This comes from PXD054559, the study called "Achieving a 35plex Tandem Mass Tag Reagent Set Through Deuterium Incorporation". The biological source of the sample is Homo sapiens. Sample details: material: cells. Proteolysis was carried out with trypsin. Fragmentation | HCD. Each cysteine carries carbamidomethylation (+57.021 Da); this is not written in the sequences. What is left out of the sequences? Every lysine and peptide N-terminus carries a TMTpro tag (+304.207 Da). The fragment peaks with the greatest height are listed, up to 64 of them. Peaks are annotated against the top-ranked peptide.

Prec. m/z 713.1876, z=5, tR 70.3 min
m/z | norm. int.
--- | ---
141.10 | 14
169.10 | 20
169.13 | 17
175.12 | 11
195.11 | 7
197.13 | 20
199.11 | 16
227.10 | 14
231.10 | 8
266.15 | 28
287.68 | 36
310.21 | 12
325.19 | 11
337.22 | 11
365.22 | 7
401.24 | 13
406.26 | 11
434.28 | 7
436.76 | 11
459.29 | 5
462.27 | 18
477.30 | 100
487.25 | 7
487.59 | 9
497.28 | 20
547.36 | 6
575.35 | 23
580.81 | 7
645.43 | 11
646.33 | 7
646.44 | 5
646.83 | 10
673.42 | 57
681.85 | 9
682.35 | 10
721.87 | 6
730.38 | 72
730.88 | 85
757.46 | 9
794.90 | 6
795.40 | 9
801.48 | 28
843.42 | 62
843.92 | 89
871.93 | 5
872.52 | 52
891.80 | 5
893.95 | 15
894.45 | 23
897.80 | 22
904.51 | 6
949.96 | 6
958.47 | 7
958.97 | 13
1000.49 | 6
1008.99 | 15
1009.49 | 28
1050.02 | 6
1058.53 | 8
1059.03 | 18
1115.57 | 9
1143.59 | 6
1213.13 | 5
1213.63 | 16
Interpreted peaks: 141.10 -> int AP-CO; 169.10 -> int AP; 169.13 -> int PV-CO; 175.12 -> y1; 195.11 -> int PP; 197.13 -> int PV; 199.11 -> int TP; 227.10 -> int PE; 231.10 -> int TE; 266.15 -> int APP; 310.21 -> int PVI; 325.19 -> int PVQ; 365.22 -> int PAPV; 406.26 -> b1; 459.29 -> b2-H2O; 462.27 -> int PPAPV; 477.30 -> b2; 487.25 -> y14³⁺; 487.59 -> y14³⁺ M+1; 497.28 -> y5; 575.35 -> int PPAPVI; 580.81 -> y11²⁺; 645.43 -> a4; 646.33 -> y12²⁺; 646.83 -> y12²⁺ M+1; 673.42 -> b4; 681.85 -> y13²⁺; 682.35 -> y13²⁺ M+1; 721.87 -> y14-NH3²⁺; 730.38 -> y14²⁺; 730.88 -> y14²⁺ M+1; 794.90 -> y15²⁺; 795.40 -> y15²⁺ M+1; 801.48 -> b5; 843.42 -> y16²⁺; 843.92 -> y16²⁺ M+1; 872.52 -> b6; 893.95 -> y17²⁺; 894.45 -> y17²⁺ M+1; 949.96 -> y18-NH3²⁺; 958.47 -> y18²⁺; 958.97 -> y18²⁺ M+1; 1000.49 -> y19-NH3²⁺; 1008.99 -> y19²⁺; 1009.49 -> y19²⁺ M+1; 1050.02 -> y20-NH3²⁺; 1058.53 -> y20²⁺; 1059.03 -> y20²⁺ M+1; 1143.59 -> y11-NH3; 1213.13 -> y23²⁺
Peptide matches:
- TAPVQAPPAPVIVTETPEPAMTSGVYRPPGAR - 0.99
PTMs: only the fixed ones | Elemental formula: C153[13C]7H258N40[15N]2O47S | Calculated monoisotopic mass: 3560.8986 Da | Precursor mass error: +0.9 ppm | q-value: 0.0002 | Protein match: Protein CDV3 homolog (CDV3, Q9UKY7) | Species: Homo sapiens